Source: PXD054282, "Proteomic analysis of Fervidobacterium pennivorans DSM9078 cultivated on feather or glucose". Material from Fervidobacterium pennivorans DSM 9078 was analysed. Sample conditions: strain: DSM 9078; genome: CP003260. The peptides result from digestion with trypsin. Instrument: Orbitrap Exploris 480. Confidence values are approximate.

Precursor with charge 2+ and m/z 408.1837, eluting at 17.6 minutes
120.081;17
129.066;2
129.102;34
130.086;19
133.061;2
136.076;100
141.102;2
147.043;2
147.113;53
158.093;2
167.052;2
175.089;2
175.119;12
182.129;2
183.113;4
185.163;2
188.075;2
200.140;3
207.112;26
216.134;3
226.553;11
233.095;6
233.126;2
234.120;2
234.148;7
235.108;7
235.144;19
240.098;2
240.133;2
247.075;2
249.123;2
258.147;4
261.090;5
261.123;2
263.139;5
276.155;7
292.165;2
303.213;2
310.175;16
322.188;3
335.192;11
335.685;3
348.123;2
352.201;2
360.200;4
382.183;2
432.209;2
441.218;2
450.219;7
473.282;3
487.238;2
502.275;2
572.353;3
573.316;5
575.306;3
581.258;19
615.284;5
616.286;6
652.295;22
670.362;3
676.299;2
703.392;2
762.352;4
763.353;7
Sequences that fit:
* YAMDTSK: confident
Elemental formula: C34H54N8O13S
Calculated monoisotopic mass: 814.3531 Da
Precursor mass error: -0.3 ppm
Bonds covered: 5 of 6
Precursor neutral mass: 814.353 Da
Annotated peaks: 147.113 (y1) | 335.192 (y3) | 450.219 (y4) | 581.258 (y5) | 652.295 (y6) | 235.108 (b2) | 129.102 (y1-H2O) | 130.086 (y1-NH3) | 216.134 (y2-H2O) | 432.209 (y4-H2O) | 207.112 (a2) | 247.075 (int. MD) | 348.123 (int. MDT) | 136.076 (Imm-Y)